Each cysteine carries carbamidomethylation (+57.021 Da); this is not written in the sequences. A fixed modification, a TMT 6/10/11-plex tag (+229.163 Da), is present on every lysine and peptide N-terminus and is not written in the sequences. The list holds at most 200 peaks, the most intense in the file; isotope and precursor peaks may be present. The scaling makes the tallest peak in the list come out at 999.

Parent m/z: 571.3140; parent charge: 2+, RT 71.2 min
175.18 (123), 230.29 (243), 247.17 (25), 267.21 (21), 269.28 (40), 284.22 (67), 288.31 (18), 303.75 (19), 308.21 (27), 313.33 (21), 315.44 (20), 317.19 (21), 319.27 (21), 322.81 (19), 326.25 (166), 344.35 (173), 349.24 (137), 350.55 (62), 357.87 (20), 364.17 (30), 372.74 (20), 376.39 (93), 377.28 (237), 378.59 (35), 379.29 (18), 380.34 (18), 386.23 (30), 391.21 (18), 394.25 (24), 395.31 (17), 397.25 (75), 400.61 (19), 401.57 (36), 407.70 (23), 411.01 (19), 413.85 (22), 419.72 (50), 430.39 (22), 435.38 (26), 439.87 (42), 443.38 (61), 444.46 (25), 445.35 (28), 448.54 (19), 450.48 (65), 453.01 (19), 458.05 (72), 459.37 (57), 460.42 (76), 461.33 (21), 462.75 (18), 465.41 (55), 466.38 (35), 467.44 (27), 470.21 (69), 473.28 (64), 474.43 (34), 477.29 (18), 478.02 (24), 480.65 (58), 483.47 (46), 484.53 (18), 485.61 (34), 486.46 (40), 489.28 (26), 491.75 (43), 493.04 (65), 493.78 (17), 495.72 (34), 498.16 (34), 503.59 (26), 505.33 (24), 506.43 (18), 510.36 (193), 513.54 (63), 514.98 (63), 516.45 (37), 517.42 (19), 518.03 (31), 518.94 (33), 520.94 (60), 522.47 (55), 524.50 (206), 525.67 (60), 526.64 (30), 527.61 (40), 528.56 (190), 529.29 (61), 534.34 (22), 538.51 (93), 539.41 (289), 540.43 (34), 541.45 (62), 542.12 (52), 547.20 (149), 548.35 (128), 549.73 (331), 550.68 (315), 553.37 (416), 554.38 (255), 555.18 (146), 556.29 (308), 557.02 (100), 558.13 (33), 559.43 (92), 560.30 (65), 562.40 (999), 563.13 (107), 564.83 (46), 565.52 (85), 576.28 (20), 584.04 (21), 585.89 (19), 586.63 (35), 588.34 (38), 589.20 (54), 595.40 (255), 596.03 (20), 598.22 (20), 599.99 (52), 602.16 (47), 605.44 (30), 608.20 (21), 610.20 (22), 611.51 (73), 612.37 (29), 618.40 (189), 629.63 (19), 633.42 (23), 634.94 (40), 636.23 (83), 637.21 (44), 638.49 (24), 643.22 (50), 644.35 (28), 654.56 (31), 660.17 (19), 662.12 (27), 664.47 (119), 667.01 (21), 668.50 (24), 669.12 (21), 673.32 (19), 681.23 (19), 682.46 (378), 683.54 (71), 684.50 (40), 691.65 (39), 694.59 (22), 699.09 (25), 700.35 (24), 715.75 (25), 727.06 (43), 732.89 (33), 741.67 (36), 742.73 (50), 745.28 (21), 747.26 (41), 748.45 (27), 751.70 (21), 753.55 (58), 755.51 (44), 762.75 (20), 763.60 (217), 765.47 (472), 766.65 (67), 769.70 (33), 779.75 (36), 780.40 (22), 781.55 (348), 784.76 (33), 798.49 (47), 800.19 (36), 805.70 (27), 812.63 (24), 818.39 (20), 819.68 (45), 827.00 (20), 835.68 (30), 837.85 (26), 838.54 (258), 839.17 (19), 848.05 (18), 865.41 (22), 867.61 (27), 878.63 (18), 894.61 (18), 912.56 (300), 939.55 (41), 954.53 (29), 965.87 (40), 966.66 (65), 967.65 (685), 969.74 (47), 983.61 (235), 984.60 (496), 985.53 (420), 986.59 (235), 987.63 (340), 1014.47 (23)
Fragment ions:
175.18: y1
349.24: a1
377.28: b1
524.50: b2
525.67: b2 13C
562.40: prec-H2O++
595.40: b3
618.40: y6
664.47: b4-H2O
682.46: b4
683.54: b4 13C
763.60: b5-H2O
765.47: y7
766.65: y7 13C
781.55: b5
838.54: b6
967.65: b7
Ranking:
#1 FFASVGER	99%
PTMs: only the fixed ones
Chemical formula: C50[13C]4H81N12[15N]O14
Calculated mass: 1140.6130 Da
Matched intensity: 30%
Bonds covered: 7 of 7
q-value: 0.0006
Order taken from the database: none

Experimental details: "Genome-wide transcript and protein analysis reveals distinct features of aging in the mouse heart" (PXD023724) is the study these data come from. Sample origin: Mus musculus. Experimental condition: strain: Diversity Outbred; material: heart; mixed in run: 10 mice of ages 6, 12 and 18 months, both sexes. The proteins were cleaved with trypsin. Fragmentation: CID; instrument: Orbitrap Fusion. The fragment scans are low resolution (about ±0.5 m/z).